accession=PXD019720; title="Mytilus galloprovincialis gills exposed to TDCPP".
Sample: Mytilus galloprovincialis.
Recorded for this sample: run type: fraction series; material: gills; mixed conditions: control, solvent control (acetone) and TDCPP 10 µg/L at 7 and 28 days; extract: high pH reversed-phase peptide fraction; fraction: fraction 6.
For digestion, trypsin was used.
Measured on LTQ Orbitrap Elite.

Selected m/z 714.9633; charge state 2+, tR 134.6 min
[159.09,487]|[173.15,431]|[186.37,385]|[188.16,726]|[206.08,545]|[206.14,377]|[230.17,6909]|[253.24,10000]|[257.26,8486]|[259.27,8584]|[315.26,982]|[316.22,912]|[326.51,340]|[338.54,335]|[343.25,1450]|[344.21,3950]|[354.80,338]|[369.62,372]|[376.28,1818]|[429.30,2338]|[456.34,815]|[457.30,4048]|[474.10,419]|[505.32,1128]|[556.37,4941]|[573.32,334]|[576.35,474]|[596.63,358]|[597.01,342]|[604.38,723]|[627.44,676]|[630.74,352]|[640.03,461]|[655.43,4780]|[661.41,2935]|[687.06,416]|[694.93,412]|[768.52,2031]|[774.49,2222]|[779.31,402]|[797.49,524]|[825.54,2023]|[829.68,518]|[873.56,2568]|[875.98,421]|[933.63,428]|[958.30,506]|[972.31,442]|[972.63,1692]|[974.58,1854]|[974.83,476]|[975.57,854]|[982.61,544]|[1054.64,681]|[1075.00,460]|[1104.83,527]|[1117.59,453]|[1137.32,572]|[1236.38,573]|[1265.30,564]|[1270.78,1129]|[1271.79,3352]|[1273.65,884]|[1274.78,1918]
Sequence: (tmt)-NIVVLGVEK(tmt) 99%
Molecular formula: C60[13C]8H119N13[15N]2O17
Monoisotopic mass: 1427.9117 Da
Matched intensity: 45%
Bond coverage: 8 of 8
Fragment annotation:
[159.09,487] <?>|[173.15,431] <?>|[186.37,385] <?>|[188.16,726] <?>|[206.08,545] <?>|[206.14,377] <?>|[230.17,6909] <intact tag>|[253.24,10000] <?>|[257.26,8486] <?>|[259.27,8584] <?>|[315.26,982] <?>|[316.22,912] <a(1)>|[326.51,340] <?>|[338.54,335] <?>|[343.25,1450] <?>|[344.21,3950] <b(1)>|[354.80,338] <?>|[369.62,372] <?>|[376.28,1818] <y(1)>|[429.30,2338] <a(2)>|[456.34,815] <?>|[457.30,4048] <b(2)>|[474.10,419] <?>|[505.32,1128] <y(2)>|[556.37,4941] <b(3)>|[573.32,334] <?>|[576.35,474] <?>|[596.63,358] <?>|[597.01,342] <?>|[604.38,723] <y(3)>|[627.44,676] <a(4)>|[630.74,352] <?>|[640.03,461] <?>|[655.43,4780] <b(4)>|[661.41,2935] <y(4)>|[687.06,416] <?>|[694.93,412] <?>|[768.52,2031] <b(5)>|[774.49,2222] <y(5)>|[779.31,402] <?>|[797.49,524] <?>|[825.54,2023] <b(6)>|[829.68,518] <?>|[873.56,2568] <y(6)>|[875.98,421] <?>|[933.63,428] <?>|[958.30,506] <?>|[972.31,442] <?>|[972.63,1692] <y(7)>|[974.58,1854] <?>|[974.83,476] <?>|[975.57,854] <?>|[982.61,544] <?>|[1054.64,681] <?>|[1075.00,460] <?>|[1104.83,527] <?>|[1117.59,453] <?>|[1137.32,572] <?>|[1236.38,573] <?>|[1265.30,564] <?>|[1270.78,1129] <?>|[1271.79,3352] <?>|[1273.65,884] <?>|[1274.78,1918] <?>